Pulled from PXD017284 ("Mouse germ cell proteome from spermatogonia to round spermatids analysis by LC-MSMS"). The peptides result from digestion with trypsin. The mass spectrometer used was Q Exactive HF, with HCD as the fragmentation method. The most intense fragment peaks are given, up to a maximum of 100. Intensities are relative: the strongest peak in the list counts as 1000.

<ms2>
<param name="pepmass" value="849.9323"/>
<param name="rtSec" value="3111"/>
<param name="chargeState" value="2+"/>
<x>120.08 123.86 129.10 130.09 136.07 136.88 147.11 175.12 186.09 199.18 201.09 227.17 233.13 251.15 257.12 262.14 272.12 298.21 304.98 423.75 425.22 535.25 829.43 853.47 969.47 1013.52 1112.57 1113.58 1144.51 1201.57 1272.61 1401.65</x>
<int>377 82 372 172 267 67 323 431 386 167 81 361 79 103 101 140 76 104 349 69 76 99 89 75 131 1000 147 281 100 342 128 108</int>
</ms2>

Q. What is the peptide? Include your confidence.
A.
- LLAEAGMPSPEWNKR (confidence 0.99)

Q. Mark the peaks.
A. y1 175.12, a2 199.18, int(AE) 201.09, b2 227.17, int(AEA) 272.12, b3 298.21, y6 829.43, y8 1013.52, y10 1201.57, y11 1272.61, y12 1401.65

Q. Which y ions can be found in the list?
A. y1, y6, y8, y10, y11 and y12.

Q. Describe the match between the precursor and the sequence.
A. Expected m/z 849.9352; deviation -3.5 ppm.

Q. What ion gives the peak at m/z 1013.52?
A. The ion observed at m/z 1013.52 is y8. It represents the last 8 residues (PSPEWNKR), charge 1+.